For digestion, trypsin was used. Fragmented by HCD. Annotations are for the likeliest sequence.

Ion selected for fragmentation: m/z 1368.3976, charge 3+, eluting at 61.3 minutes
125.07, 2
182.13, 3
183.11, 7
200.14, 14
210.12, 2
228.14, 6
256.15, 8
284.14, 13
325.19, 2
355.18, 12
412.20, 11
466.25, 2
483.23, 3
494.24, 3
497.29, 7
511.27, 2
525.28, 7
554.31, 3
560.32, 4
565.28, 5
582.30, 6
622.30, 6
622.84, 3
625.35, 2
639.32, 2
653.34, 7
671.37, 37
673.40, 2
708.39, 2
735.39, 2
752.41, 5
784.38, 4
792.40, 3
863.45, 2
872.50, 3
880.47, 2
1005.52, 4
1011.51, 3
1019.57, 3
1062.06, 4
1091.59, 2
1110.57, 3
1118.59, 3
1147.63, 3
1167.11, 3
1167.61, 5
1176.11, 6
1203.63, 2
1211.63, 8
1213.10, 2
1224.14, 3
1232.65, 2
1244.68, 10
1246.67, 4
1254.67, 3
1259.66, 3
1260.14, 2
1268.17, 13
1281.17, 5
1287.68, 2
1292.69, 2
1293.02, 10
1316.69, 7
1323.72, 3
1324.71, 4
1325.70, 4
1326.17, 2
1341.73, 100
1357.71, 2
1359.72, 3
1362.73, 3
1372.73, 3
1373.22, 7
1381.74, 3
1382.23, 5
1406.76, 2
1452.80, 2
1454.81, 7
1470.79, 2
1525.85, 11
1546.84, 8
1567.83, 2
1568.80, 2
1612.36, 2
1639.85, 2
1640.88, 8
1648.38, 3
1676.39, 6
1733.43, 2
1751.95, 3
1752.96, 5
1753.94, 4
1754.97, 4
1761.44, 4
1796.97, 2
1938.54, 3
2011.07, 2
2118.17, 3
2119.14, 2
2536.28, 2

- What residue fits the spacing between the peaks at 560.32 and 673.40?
  Gap 113.08: leucine or isoleucine (L/I), residue mass 113.08.

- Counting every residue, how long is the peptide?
  The peptide is 39 residues long.

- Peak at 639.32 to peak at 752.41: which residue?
  Difference 113.09, in line with leucine or isoleucine (L/I) (residue mass 113.08).

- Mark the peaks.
  560.32 = y(5), 673.40 = y(6) +L, 872.50 = y(8) +AQ, 1019.57 = y(9) +F, 1147.63 = y(11) +GA, 1244.68 = y(12) +P, 622.84 = y(12)++, 1341.73 = y(13) +P, 671.37 = y(13)++, 1454.81 = y(14) +L, 1525.85 = y(15) +A, 1640.88 = y(16) +D, 2118.17 = y(20), 1546.84 = y(29)++, 1612.36 = y(30)++ +M, 1676.39 = y(32)++ +GA, 1761.44 = y(34)++ +GI, 1796.97 = y(35)++ +A, 1938.54 = y(37)++ +PW, 228.14 = b(2) +QV, 325.19 = b(3) +P, 511.27 = b(4) +W, 582.30 = b(5) +A, 639.32 = b(6) +G, 752.41 = b(7) +I, 880.47 = b(9) +GA, 1011.51 = b(10) +M, 1292.69 = b(13) +PAL, 1062.06 = b(20)++, 1381.74 = b(26)++, 1323.72 = y(13)-H2O, 1324.71 = y(13)-NH3, 210.12 = b(2)-H2O, 494.24 = b(4)-NH3, 565.28 = b(5)-NH3, 622.30 = b(6)-NH3, 735.39 = b(7)-NH3, 792.40 = b(8)-NH3, 863.45 = b(9)-NH3, 1110.57 = b(21)-NH3++, 1167.11 = b(22)-NH3++, 1281.17 = b(24)-NH3++, 1316.69 = b(25)-NH3++, 1372.73 = b(26)-H2O++, 1373.22 = b(26)-NH3++, 200.14 = a(2), 554.31 = a(5), 1362.73 = precursor-NH3+++, 256.15 = internal PW-CO, 284.14 = internal PW, 355.18 = internal PWA, 412.20 = internal PWAG, 525.28 = internal PWAGI, 1382.23 = b(26)++ 13C

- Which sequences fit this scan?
  QVPWAGIGAMPALHTLNLDHNLIDALPPGAFAQLGQLSR [very strong]

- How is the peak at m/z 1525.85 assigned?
  Peak m/z 1525.85 -> y(15): the last 15 residues (ALPPGAFAQLGQLSR), charge 1+.

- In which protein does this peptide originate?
  Leucine-rich repeat and fibronectin type-III domain-containing protein 4 (LRFN4, Q6PJG9), residues 159 to 197.